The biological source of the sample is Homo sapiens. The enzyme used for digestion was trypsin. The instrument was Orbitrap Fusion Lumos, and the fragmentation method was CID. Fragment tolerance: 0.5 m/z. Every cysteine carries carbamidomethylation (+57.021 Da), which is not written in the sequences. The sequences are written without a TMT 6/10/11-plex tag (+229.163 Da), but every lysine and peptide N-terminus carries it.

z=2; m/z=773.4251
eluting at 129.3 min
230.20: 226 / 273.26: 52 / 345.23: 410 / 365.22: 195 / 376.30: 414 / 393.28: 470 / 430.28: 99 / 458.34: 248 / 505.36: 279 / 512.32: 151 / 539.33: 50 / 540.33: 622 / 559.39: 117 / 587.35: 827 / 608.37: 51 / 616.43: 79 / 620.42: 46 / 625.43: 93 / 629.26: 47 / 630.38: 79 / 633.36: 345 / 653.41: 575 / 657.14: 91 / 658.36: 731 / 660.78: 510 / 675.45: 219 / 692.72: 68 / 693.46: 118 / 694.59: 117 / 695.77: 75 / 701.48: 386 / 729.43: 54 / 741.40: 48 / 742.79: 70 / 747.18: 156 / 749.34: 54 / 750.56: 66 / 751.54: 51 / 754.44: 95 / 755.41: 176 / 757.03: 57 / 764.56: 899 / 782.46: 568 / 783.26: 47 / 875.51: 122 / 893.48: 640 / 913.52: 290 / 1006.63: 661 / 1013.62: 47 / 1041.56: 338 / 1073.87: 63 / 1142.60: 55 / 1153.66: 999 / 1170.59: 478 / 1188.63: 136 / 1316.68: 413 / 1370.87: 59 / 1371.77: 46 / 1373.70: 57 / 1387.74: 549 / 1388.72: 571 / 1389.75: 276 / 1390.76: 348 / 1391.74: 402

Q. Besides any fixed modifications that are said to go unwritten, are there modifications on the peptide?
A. The answer is no.

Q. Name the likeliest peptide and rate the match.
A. YFLEMQEK
Est. probability: 99%

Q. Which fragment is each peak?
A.
376.30	y1+ +K
505.36	y2+ +E
633.36	y3+ +Q
893.48	y5+ +EM
1006.63	y6+ +L
1153.66	y7+ +F
393.28	b1+ +Y
540.33	b2+ +F
653.41	b3+ +L
782.46	b4+ +E
913.52	b5+ +M
1041.56	b6+ +Q
1170.59	b7+ +E
616.43	y3-NH3+
875.51	y5-H2O+
365.22	a1+
512.32	a2+
625.43	a3+
754.44	a4+
1013.62	a6+
1142.60	a7+
783.26	b4+ iso1